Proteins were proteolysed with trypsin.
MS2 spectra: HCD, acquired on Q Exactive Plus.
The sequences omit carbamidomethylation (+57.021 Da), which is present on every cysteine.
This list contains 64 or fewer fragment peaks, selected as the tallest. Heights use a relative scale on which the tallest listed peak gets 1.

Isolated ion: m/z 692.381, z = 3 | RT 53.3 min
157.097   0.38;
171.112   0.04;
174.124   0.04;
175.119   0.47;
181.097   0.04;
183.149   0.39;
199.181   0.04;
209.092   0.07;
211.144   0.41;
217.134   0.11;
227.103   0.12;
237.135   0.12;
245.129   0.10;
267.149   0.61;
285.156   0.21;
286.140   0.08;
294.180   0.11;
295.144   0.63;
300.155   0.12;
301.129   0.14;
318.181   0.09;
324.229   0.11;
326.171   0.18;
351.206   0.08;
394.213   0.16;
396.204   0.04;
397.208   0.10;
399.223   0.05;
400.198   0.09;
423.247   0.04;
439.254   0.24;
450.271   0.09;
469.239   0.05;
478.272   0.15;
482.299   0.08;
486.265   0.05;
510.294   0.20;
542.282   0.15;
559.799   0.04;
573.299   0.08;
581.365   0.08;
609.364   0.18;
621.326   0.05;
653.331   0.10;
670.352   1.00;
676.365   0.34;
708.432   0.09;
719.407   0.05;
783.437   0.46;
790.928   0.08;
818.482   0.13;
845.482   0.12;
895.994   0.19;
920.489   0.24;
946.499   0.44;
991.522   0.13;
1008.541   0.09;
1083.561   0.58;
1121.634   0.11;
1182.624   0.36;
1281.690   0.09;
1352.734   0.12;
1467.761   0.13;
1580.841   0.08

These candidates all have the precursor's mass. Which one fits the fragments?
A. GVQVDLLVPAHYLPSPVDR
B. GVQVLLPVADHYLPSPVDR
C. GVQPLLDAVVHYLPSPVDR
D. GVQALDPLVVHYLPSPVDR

Choose C, GVQPLLDAVVHYLPSPVDR.

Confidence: 99%
Peaks accounted for: 157.097 -> b2 | 171.112 -> AV internal | 175.119 -> y1 | 183.149 -> PL-CO internal | 211.144 -> PL internal | 237.135 -> VH internal | 285.156 -> b3 | 286.140 -> DAV internal | 300.155 -> LDA internal | 301.129 -> HY internal | 324.229 -> PLL internal | 399.223 -> LDAV internal | 400.198 -> VHY internal | 439.254 -> PLLD internal | 469.239 -> y4-NH3 | 486.265 -> y4 | 510.294 -> PLLDA internal | 542.282 -> y9^2 | 573.299 -> y5 | 609.364 -> PLLDAV internal | 653.331 -> y6-NH3 | 670.352 -> y6 | 783.437 -> y7 | 790.928 -> y14^2 | 895.994 -> y16^2 | 946.499 -> y8 | 1083.561 -> y9 | 1182.624 -> y10 | 1281.690 -> y11 | 1352.734 -> y12 | 1467.761 -> y13 | 1580.841 -> y14